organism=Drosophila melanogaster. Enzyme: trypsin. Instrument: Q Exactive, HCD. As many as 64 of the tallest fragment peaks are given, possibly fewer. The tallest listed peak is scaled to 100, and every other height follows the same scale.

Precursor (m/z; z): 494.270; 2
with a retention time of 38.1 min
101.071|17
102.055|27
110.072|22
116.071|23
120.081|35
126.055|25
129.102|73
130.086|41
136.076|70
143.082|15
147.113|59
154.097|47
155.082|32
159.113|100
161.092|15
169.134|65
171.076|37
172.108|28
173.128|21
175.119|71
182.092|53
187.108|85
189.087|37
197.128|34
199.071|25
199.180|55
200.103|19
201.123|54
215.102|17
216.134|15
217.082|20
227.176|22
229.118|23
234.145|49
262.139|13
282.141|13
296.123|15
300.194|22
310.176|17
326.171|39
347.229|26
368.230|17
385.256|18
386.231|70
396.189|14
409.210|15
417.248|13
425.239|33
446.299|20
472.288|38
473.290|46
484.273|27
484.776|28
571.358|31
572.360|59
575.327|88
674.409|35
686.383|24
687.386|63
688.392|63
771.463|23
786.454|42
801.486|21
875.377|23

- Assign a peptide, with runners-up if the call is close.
  ESPVEVISK - 99%

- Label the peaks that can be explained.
  102.055 (a1); 129.102 (y1-H2O); 130.086 (y1-NH3); 147.113 (y1); 189.087 (a2); 199.071 (b2-H2O); 216.134 (y2-H2O); 217.082 (b2); 234.145 (y2); 296.123 (b3-H2O); 300.194 (internal VIS); 326.171 (internal PVE); 347.229 (y3); 386.231 (y7++); 425.239 (internal PVEV); 446.299 (y4); 674.409 (y6); 771.463 (y7)